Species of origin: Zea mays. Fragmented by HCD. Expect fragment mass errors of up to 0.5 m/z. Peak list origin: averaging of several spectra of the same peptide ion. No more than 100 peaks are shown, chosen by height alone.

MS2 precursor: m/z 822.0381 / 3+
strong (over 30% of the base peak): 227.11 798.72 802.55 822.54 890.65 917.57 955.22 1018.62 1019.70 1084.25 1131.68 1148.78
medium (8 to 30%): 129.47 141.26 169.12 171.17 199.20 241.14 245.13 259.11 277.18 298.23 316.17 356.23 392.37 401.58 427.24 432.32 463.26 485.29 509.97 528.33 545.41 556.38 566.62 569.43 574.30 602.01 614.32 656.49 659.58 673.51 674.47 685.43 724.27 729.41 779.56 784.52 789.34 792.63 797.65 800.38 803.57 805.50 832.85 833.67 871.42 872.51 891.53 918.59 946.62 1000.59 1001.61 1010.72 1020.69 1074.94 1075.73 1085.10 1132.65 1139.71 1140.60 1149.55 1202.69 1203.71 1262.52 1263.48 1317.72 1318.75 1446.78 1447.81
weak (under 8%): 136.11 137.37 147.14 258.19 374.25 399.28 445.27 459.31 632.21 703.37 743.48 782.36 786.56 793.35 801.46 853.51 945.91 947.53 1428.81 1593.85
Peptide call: APEEEEDAFEDALTDEQLREK
Assignment confidence: firm, 99%
Formula: C103H158N26O44 | Calculated mass: 2463.0925 Da | Share of listed intensity explained: 63% | Bond coverage: 19 of 20
Marked peaks:
a_2	141.26
y_1	147.14
b_2	169.12
y_2-H2O	258.19
b_3	298.23
a_4	399.28
b_4	427.24
y_3	432.32
y_7^2	459.31
y_8^2 or b_9^2	509.97
a_5 or y_4-NH3	528.33
y_4	545.41
b_5	556.38
y_9^2	566.62
b_10^2	574.30
y_10^2	602.01
y_5-NH3	656.49
y_11^2	659.58
y_5	673.51
y_5 iso1	674.47
b_6	685.43
y_12^2 or b_13^2	724.27
b_7-H2O	782.36
y_6-H2O	784.52
y_13^2	797.65
y_20^3	798.72
b_7	800.38
b_7 iso1	801.46
y_6	802.55
y_6 iso1	803.57
y_14^2	832.85
b_8-H2O	853.51
b_8	871.42
b_8 iso1	872.51
y_15^2	890.65
y_7	917.57
y_7 iso1	918.59
y_16^2	955.22
y_8-H2O	1000.59
y_8-NH3	1001.61
y_17-H2O^2	1010.72
y_8	1018.62
y_18^2	1084.25
y_9	1131.68
y_9 iso1	1132.65
y_19-H2O^2	1139.71
y_19^2	1148.78
y_10	1202.69
y_10 iso1	1203.71
b_11	1262.52
b_11 iso1	1263.48
y_11	1317.72
y_11 iso1	1318.75
y_12	1446.78
y_12 iso1	1447.81
y_13	1593.85